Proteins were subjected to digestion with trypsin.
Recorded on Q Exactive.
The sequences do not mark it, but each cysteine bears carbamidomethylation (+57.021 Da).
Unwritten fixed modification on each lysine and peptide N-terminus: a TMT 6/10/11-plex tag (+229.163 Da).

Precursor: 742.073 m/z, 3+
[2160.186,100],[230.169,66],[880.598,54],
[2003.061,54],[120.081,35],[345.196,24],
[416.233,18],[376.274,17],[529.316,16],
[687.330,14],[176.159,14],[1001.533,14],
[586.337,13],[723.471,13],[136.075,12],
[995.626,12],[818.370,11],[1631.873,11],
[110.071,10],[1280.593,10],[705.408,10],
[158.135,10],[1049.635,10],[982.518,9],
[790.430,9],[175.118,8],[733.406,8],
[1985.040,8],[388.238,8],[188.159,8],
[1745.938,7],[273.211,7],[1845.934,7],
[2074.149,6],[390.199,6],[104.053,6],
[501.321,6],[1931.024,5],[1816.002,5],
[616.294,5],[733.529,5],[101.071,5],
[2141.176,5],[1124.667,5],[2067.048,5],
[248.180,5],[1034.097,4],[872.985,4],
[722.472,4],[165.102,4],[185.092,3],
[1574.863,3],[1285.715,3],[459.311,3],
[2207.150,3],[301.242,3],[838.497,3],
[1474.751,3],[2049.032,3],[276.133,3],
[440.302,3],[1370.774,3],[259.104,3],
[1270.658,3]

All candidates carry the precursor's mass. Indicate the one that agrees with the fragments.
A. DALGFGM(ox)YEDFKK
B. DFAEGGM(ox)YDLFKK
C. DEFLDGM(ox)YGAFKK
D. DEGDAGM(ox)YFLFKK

A, that is, DALGFGM(ox)YEDFKK. Looking at matched b and y ions, we get 11 for A, 4 for B, 4 for C and 4 for D.

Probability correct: 90%
Ions assigned:
* 104.053 = M immonium
* 120.081 = F immonium
* 136.075 = Y immonium
* 230.169 = cleaved tag
* 345.196 = b1
* 376.274 = y1
* 388.238 = a2
* 416.233 = b2
* 501.321 = a3
* 529.316 = b3
* 586.337 = b4
* 705.408 = a5
* 733.406 = b5
* 733.529 = y2
* 790.430 = b6
* 880.598 = y3
* 995.626 = y4
* 1124.667 = y5
* 1280.593 = b10-CH4SO
* 1370.774 = y7-CH4SO
* 1474.751 = y8-NH3
* 1574.863 = y9-CH4SO
* 1631.873 = y10-CH4SO
* 1816.002 = y12-CH4SO